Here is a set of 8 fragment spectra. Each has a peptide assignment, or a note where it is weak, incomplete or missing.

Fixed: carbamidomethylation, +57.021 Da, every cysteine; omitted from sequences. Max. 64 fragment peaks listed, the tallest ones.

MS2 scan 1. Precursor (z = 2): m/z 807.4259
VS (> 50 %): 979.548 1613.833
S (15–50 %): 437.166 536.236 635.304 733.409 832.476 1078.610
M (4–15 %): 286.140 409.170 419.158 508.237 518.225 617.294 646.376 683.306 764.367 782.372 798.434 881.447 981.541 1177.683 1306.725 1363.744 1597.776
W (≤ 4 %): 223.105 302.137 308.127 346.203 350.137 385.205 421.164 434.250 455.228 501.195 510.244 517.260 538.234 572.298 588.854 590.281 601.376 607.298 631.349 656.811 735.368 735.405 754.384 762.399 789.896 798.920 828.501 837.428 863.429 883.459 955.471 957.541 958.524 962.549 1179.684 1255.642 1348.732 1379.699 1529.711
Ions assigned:
646.376 → y5
733.409 → y6 +S
832.476 → y7 +V
979.548 → y8 +F
1078.610 → y9 +V
1177.683 → y10 +V
1306.725 → y11 +E
1363.744 → y12 +G
308.127 → b3 +SYG
437.166 → b4 +E
536.236 → b5 +V
635.304 → b6 +V
782.372 → b7 +F
881.447 → b8 +V
419.158 → b4-H2O
518.225 → b5-H2O
617.294 → b6-H2O
764.367 → b7-H2O
863.429 → b8-H2O
223.105 → a2
409.170 → a4
508.237 → a5
798.920 → precursor-NH3++
1613.833 → precursor
286.140 → GEV internal
350.137 → YGE internal
385.205 → GEVV internal
ID: SYGEVVFVSK[hydroxyisobutyryl]DVAK
Confidence in the match: 0.90
Molecular formula: C74H116N16O24; Bonds covered: 8 of 13; From protein: Ketohexokinase (Khk, P97328); Observed mass: 1612.837 Da; Order not fixed by the main ion series: S1-Y2, K10-K14

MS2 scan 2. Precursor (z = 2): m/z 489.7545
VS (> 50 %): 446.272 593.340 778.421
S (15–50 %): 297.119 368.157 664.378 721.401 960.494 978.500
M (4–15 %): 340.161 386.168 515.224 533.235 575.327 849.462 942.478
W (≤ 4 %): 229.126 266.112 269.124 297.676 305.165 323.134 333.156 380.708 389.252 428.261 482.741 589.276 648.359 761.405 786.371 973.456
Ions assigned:
389.252 → y2 +K[hydroxyisobutyryl]R
446.272 → y3 +G
593.340 → y4 +F
664.378 → y5 +A
721.401 → y6 +G
778.421 → y7 +G
849.462 → y8 +A
386.168 → b5
533.235 → b6 +F
428.261 → y3-H2O
575.327 → y4-H2O
297.119 → b4-H2O
368.157 → b5-H2O
515.224 → b6-H2O
786.371 → b8-H2O
978.500 → precursor
333.156 → GGAF internal
ID: EAGGAFGK[hydroxyisobutyryl]R
Confidence in the match: 0.90
Molecular formula: C42H67N13O14; Bonds covered: 7 of 8; From protein: ATPase inhibitor, mitochondrial (Atp5if1, O35143); Observed mass: 977.494 Da; Order not fixed by the main ion series: K8-R9

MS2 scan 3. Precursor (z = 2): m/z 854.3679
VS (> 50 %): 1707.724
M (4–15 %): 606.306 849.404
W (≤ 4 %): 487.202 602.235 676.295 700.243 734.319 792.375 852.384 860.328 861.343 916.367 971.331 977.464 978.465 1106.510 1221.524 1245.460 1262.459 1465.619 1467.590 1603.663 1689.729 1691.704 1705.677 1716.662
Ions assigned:
606.306 → y4
792.375 → y5 +W
849.404 → y6 +G
977.464 → y7 +Q
1106.510 → y8 +E
1221.524 → y9 +D
1465.619 → y11 +DE
487.202 → b4
602.235 → b5 +D
916.367 → b8 +EQG
1262.459 → b10 +WC
1245.460 → b10-NH3
1707.724 → precursor
ID: IEDEDEQGWCK[hydroxyisobutyryl]GR
Confidence in the match: 0.90
Molecular formula: C70H106N20O28S; Bonds covered: 8 of 12; From protein: Protein kinase C and casein kinase substrate in neurons protein 2 (Pacsin2, Q9WVE8); Observed mass: 1706.721 Da; Order not fixed by the main ion series: I1-E2, D3-E4, K11-R13

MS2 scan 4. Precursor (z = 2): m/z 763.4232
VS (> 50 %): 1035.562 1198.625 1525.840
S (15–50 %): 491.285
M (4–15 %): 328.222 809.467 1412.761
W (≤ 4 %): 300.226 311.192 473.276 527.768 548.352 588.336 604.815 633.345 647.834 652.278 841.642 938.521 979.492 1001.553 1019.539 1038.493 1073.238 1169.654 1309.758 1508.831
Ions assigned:
548.352 → y4
809.467 → y6 +NF
938.521 → y7 +E
1035.562 → y8 +P
1198.625 → y9 +Y
1412.761 → y10 +K[hydroxyisobutyryl]
328.222 → b2 +IK[hydroxyisobutyryl]
491.285 → b3 +Y
588.336 → b4 +P
311.192 → b2-NH3
473.276 → b3-H2O
300.226 → a2
1525.840 → precursor
ID: IK[hydroxyisobutyryl]YPENFFLLR
Confidence in the match: 0.90
Molecular formula: C75H112N16O18; Bonds covered: 6 of 10; Observed mass: 1524.832 Da; Order not fixed by the main ion series: N6-F7, F8-R11

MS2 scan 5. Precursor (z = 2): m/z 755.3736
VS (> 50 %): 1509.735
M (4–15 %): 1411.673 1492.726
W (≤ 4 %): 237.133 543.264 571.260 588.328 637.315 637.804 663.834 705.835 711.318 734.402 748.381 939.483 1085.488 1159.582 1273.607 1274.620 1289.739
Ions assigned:
588.328 → y4
939.483 → y7 +GFF
1159.582 → y9 +GY
1273.607 → y10 +N
637.315 → y10++
705.835 → y11++ +H
237.133 → b2 +VH
571.260 → b5 +NGY
1085.488 → b9
543.264 → y8-NH3++
1509.735 → precursor
1274.620 → y10 iso1
ID: VHNGYGFFYHIR
Confidence in the match: 0.90
Molecular formula: C73H96N20O16; Bonds covered: 6 of 11; From protein: Peroxisomal carnitine O-octanoyltransferase (Crot, Q9DC50); Observed mass: 1508.733 Da; Order not fixed by the main ion series: G4-Y5, G6-F8, H10-R12

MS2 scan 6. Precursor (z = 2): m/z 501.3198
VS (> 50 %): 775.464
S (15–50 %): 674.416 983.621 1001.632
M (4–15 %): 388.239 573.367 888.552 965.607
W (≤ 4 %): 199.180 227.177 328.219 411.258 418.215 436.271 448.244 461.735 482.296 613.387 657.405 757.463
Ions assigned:
573.367 → y4
674.416 → y5 +T
775.464 → y6 +T
388.239 → y6++
888.552 → y7 +I
227.177 → b2 +LI
328.219 → b3 +T
613.387 → b6 +TAL
657.405 → y5-NH3
757.463 → y6-H2O
436.271 → y7-NH3++
411.258 → b4-H2O
482.296 → b5-H2O
199.180 → a2
1001.632 → precursor
ID: LITTALK[hydroxyisobutyryl]R
Confidence in the match: 0.90
Molecular formula: C45H84N12O13; Bonds covered: 5 of 7; From protein: Dehydrogenase/reductase SDR family member 4 (Dhrs4, Q99LB2); Observed mass: 1000.625 Da; Order not fixed by the main ion series: A5-L6, K7-R8

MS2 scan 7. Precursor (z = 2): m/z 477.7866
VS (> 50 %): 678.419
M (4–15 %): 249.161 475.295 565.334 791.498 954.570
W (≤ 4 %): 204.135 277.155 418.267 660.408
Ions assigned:
204.135 → y2 +GK
418.267 → y3 +K[hydroxyisobutyryl]
565.334 → y4 +F
678.419 → y5 +L
791.498 → y6 +I
277.155 → b2 +YI
249.161 → a2
954.570 → precursor
475.295 → LFK[hydroxyisobutyryl] internal
ID: YILFK[hydroxyisobutyryl]GK
Confidence in the match: 0.90
Molecular formula: C48H75N9O11; Bonds covered: 5 of 6; Observed mass: 953.559 Da; Order not fixed by the main ion series: G6-K7

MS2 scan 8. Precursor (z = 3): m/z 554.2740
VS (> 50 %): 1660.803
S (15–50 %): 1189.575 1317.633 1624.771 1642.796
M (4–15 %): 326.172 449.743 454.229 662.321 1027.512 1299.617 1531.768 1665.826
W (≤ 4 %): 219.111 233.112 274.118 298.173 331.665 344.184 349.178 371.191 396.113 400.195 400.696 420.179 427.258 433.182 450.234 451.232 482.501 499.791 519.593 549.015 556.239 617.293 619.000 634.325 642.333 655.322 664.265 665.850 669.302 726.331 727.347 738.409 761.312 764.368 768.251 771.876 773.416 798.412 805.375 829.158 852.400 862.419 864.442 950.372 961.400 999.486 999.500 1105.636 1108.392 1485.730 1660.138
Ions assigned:
662.321 → y6
331.665 → y6++
400.195 → y7++ +H
1189.575 → y10 +YQV
1317.633 → y11 +Q
1531.768 → y12 +K[hydroxyisobutyryl]
344.184 → b2 +EK[hydroxyisobutyryl]
862.419 → b6
999.486 → b7 +H
1299.617 → y11-H2O
326.172 → b2-H2O
454.229 → b3-H2O
617.293 → b4-H2O
1660.803 → precursor
ID: EK[hydroxyisobutyryl]QYQVHPAFGDR
Confidence in the match: 0.40
Observed mass: 1659.800 Da

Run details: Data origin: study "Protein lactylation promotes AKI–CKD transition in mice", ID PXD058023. The sample analysed here came from Mus musculus. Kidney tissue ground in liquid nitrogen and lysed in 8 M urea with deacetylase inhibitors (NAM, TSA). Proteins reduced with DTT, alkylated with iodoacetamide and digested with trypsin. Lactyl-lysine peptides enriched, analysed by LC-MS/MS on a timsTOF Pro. Enzymatic digestion was performed using trypsin. The peptides were measured on timsTOF Pro. Where isotope peaks gave a fragment's charge, it was converted to its singly charged m/z.